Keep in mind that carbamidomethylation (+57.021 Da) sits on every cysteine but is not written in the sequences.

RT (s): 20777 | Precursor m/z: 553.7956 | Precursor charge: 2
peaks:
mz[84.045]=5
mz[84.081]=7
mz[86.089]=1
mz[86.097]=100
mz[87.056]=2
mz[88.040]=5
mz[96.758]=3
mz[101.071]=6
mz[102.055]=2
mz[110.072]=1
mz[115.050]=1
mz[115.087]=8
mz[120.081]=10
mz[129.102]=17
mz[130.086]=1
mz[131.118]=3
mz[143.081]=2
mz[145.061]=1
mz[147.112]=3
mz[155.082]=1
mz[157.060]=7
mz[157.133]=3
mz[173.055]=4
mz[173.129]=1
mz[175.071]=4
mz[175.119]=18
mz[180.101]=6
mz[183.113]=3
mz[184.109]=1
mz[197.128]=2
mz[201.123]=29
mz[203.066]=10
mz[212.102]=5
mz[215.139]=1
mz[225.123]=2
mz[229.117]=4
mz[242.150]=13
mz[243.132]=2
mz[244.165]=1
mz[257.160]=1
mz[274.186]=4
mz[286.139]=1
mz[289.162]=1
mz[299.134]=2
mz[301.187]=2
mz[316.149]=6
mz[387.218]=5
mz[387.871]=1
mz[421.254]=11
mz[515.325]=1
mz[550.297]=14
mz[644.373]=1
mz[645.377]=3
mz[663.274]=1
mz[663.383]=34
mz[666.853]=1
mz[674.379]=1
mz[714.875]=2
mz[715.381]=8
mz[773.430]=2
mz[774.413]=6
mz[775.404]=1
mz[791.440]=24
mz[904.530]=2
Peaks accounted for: 175.119 (y1) | 274.186 (y2) | 421.254 (y3) | 550.297 (y4) | 663.383 (y5) | 791.440 (y6) | 904.530 (y7) | 203.066 (b2) | 316.149 (b3) | 257.160 (y2-NH3) | 645.377 (y5-H2O) | 773.430 (y6-H2O) | 774.413 (y6-NH3) | 387.218 (y6-H2O^2) | 175.071 (a2) | 201.123 (int. DI-CO) | 215.139 (int. LE-CO) | 225.123 (int. LE-H2O) | 229.117 (int. DI) | 242.150 (int. IQ) | 243.132 (int. LE) | 84.045 (imm E-H2O) | 86.097 (imm L/I) | 88.040 (imm D) | 101.071 (imm Q) | 102.055 (imm E) | 120.081 (imm F)
Call: SDIQLEFVR (near certain, 99%)
Matched intensity: 74%; Backbone bonds with an ion: 7 of 8; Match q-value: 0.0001; Observed mass: 1105.577 Da; Stretches of unproven order: S1-D2

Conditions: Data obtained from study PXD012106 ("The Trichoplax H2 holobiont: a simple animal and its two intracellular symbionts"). The sample material stems from Trichoplax sp. H2. Sample details: material: whole animals. enzyme=trypsin. Mass spectrometer: Q Exactive. Fragmentation method: HCD.